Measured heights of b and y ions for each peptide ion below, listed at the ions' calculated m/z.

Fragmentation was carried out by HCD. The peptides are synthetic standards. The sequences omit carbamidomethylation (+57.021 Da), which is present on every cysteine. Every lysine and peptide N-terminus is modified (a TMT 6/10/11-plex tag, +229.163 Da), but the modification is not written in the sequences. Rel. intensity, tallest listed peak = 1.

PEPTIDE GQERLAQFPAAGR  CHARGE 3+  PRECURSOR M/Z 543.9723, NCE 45
175.119 0.69 "y1"
232.140 0.12 "y2"
236.137 0.12 "y5++"
287.192 0.19 "b1"
303.178 0.15 "y3"
350.701 0.26 "b4++"
374.215 0.27 "y4"
407.243 0.06 "b5++"
415.250 0.41 "b2"
442.761 0.18 "b6++"
471.267 1.00 "y5"
506.790 0.73 "b7++"
543.812 0.08 "y10++"
544.293 0.47 "b3"
580.325 0.31 "b8++"
608.333 0.02 "y11++"
618.336 0.34 "y6"
628.851 0.19 "b9++"
664.370 0.12 "b10++"
672.363 0.02 "y12++"
699.888 0.01 "b11++"
700.394 0.05 "b4"
728.399 0.15 "b12++"
746.394 0.19 "y7"
817.432 0.37 "y8"
884.515 0.09 "b6"
930.516 0.26 "y9"
1012.574 0.08 "b7"
1159.642 0.04 "b8"
1215.659 0.02 "y11"

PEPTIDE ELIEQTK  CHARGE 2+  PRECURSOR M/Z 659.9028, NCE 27
359.213 1.00 "b1"
376.276 0.49 "y1"
472.297 0.72 "b2"
477.323 0.34 "y2"
585.381 0.75 "b3"
605.382 0.58 "y3"
714.424 0.47 "b4"
734.425 0.72 "y4"
842.482 0.28 "b5"
847.509 0.37 "y5"
943.530 0.14 "b6"
960.593 0.35 "y6"

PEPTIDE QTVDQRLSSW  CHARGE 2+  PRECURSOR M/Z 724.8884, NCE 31
205.097 0.06 "y1"
292.129 0.06 "y2"
358.229 0.15 "b1"
459.276 0.07 "b2"
479.269 0.10 "b6++"
535.811 0.02 "b7++"
558.345 0.11 "b3"
579.327 0.06 "b8++"
622.843 0.09 "b9++"
648.346 0.02 "y5"
673.372 1.00 "b4"
776.405 0.91 "y6"
801.430 0.05 "b5"
891.432 0.05 "y7"
990.500 0.04 "y8"
1091.548 0.17 "y9"

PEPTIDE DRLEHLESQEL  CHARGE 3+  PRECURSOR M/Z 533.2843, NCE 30
132.102 0.35 "y1"
251.153 0.01 "b2++"
261.145 0.06 "y2"
345.197 0.04 "b1"
372.216 0.03 "b4++"
440.746 0.27 "b5++"
497.288 0.29 "b6++"
501.298 0.02 "b2"
561.809 0.94 "b7++"
605.325 0.49 "b8++"
669.354 1.00 "b9++"
733.875 0.73 "b10++"
880.484 0.02 "b5"
1122.610 0.01 "b7"